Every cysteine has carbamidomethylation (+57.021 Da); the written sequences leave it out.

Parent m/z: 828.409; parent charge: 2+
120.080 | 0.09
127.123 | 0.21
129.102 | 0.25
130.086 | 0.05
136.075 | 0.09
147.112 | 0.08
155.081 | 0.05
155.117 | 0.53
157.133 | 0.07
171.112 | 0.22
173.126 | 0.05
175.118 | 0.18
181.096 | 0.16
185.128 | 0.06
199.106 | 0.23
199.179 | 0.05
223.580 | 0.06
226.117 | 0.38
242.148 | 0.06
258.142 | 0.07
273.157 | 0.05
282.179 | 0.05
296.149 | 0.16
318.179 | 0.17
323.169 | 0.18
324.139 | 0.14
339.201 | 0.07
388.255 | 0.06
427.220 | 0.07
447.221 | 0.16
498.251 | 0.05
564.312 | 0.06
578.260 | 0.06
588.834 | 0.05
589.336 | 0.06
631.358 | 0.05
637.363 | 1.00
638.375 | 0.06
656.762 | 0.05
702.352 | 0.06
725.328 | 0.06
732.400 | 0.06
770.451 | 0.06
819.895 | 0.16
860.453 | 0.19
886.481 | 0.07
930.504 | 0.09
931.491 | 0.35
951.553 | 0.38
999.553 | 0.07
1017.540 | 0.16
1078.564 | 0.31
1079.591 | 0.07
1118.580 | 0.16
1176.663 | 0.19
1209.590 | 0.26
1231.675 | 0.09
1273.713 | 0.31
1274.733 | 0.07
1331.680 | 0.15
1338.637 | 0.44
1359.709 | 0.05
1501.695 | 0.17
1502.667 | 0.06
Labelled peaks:
175.12: y1 +R
732.40: y6
860.45: y7 +Q
931.49: y8 +A
1078.56: y9 +F
1209.59: y10 +M
1338.64: y11 +E
1501.70: y12 +Y
155.12: b1 +(+26)-K
318.18: b2 +Y
447.22: b3 +E
578.26: b4 +M
725.33: b5 +F
127.12: a1
819.90: precursor-NH3++
120.08: imm F
136.08: imm Y
Top hit: (+26)-KYEMFAQTLQQSR (prob. 80%)
Precursor neutral mass: 1654.803 Da

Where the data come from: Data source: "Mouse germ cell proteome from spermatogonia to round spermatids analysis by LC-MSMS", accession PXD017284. The biological source of the sample is Mus musculus. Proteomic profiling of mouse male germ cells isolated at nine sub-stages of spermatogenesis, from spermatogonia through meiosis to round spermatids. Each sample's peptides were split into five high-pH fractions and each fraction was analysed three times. Experimental condition: material: male germ cells; fraction: fraction 5. Proteolysis was carried out with trypsin. Note that the data were acquired on Q Exactive HF with HCD fragmentation.